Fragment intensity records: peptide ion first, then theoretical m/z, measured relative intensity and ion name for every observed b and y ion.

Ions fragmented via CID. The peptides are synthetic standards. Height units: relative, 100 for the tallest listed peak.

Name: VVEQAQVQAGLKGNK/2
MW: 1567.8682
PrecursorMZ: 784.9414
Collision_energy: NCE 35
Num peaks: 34
261.156 3 y2
318.177 21 y3
328.187 8 b3
344.211 1 y7^2
446.272 15 y4
456.245 8 b4
457.775 4 y9^2
521.804 4 y10^2
527.282 19 b5
557.322 6 y11^2
559.356 9 y5
616.378 36 y6
621.352 34 y12^2
626.356 10 b12^2
654.867 4 b13^2
655.341 26 b6
685.873 100 y13^2
687.415 49 y7
711.889 6 b14^2
735.407 23 y14^2
754.409 34 b7
815.473 51 y8
882.468 8 b8
914.542 67 y9
953.505 14 b9
1010.527 9 b10
1042.600 58 y10
1113.637 52 y11
1123.611 18 b11
1241.696 13 y12
1251.706 4 b12
1308.727 5 b13
1370.739 14 y13
1422.770 9 b14

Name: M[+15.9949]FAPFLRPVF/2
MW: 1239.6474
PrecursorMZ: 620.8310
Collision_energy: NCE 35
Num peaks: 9
295.111 33 b2
366.148 47 b3
473.779 13 y8^2
518.309 13 y4
538.292 47 b9^2
547.313 13 y9^2
875.514 100 y7
879.455 7 b7
946.551 13 y8

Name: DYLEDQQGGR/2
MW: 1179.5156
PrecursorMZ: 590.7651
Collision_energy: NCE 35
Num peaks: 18
175.119 1 y1
232.140 5 y2
279.098 48 b2
289.162 28 y3
392.182 36 b3
417.220 24 y4
451.720 72 y8^2
521.224 31 b4
533.252 5 y9^2
545.279 19 y5
636.251 10 b5
660.306 76 y6
764.310 13 b6
789.349 100 y7
892.368 21 b7
902.433 50 y8
949.390 6 b8
1006.411 3 b9

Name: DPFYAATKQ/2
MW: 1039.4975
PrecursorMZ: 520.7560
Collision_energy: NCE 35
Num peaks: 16
147.076 3 y1
213.087 6 b2
275.171 11 y2
341.182 1 y6^2
360.155 38 b3
376.219 17 y3
414.716 25 y7^2
447.256 34 y4
463.243 24 y8^2
594.256 23 b5
665.293 19 b6
681.357 40 y6
766.341 38 b7
828.425 13 y7
894.436 100 b8
925.478 2 y8

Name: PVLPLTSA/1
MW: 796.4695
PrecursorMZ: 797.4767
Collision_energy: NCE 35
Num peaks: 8
278.135 5 y3
310.213 3 b3
407.265 4 b4
488.271 100 y5
520.349 13 b5
601.356 19 y6
621.397 25 b6
708.429 19 b7

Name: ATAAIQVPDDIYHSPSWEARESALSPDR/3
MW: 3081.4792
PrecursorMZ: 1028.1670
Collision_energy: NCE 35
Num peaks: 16
428.250 1 b5
556.309 2 b6
655.377 4 b7
800.889 3 y14^2
844.405 5 y15^2
867.457 1 b9
912.935 3 y16^2
994.466 3 y17^2
1051.009 7 y18^2
1108.522 9 y19^2
1214.562 100 y21^2
1264.096 23 y22^2
1328.125 17 y23^2
1384.667 8 y24^2
1454.691 3 b27^2
1455.704 2 y26^2

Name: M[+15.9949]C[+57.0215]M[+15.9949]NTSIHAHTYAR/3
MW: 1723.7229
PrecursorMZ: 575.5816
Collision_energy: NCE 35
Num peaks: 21
308.073 12 b2
324.167 3 y5^2
359.685 9 y6^2
409.219 6 y3
428.215 34 y7^2
455.109 6 b3
484.757 9 y8^2
504.191 22 b8^2
510.267 19 y4
528.273 34 y9^2
539.709 100 b9^2
578.797 3 y10^2
608.239 6 b10^2
635.818 28 y11^2
647.326 31 y5
670.199 3 b5
709.336 91 y12^2
718.363 25 y6
757.231 9 b6
789.351 25 y13^2
855.422 9 y7

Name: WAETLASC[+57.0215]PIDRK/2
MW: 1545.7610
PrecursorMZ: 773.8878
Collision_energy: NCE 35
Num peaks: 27
258.124 9 b2
303.214 27 y2
387.166 11 b3
418.241 9 y3
438.224 7 y7^2
473.742 2 y8^2
488.214 7 b4
530.284 9 y9^2
531.325 14 y4
580.808 18 y10^2
601.298 23 b5
628.378 50 y5
645.330 41 y11^2
672.335 14 b6
680.848 39 y12^2
700.835 11 b12^2
759.367 11 b7
788.408 32 y6
875.440 77 y7
919.398 7 b8
946.477 100 y8
1016.451 9 b9
1059.562 30 y9
1160.609 23 y10
1244.562 18 b11
1289.652 14 y11
1400.663 9 b12

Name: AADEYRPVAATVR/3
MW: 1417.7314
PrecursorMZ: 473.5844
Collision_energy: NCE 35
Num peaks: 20
143.081 4 b2
258.108 4 b3
353.661 5 b6^2
357.219 6 y7^2
375.235 3 y3
387.151 5 b4
402.188 2 b7^2
435.269 11 y8^2
446.272 6 y4
451.722 12 b8^2
487.241 3 b9^2
517.309 23 y5
522.759 3 b10^2
550.214 1 b5
581.322 27 y10^2
616.378 2 y6
638.836 100 y11^2
674.354 6 y12^2
706.315 3 b6
713.430 3 y7

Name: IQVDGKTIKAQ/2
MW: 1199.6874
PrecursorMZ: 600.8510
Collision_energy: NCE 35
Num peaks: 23
218.114 11 y2
242.150 55 b2
341.218 16 b3
346.208 16 y3
371.708 8 b7^2
373.232 11 y7^2
456.245 21 b4
459.293 13 y4
480.280 66 y9^2
492.298 8 b9^2
513.267 13 b5
527.816 71 b10^2
544.309 58 y10^2
560.340 37 y5
641.362 8 b6
688.435 5 y6
742.409 29 b7
745.457 61 y7
855.493 24 b8
860.484 58 y8
959.552 100 y9
983.588 26 b9
1054.625 39 b10

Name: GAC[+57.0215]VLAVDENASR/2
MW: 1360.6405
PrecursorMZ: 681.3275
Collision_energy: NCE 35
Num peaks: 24
262.151 13 y2
289.096 11 b3
333.188 7 y3
388.165 15 b4
447.231 17 y4
487.749 1 y9^2
501.249 45 b5
537.283 2 y10^2
572.286 66 b6
576.274 24 y5
617.298 22 y11^2
652.817 13 y12^2
671.354 69 b7
691.301 100 y6
786.381 15 b8
790.369 82 y7
861.406 98 y8
915.424 13 b9
974.490 47 y9
1029.467 7 b10
1073.559 12 y10
1100.504 21 b11
1187.536 9 b12
1233.589 2 y11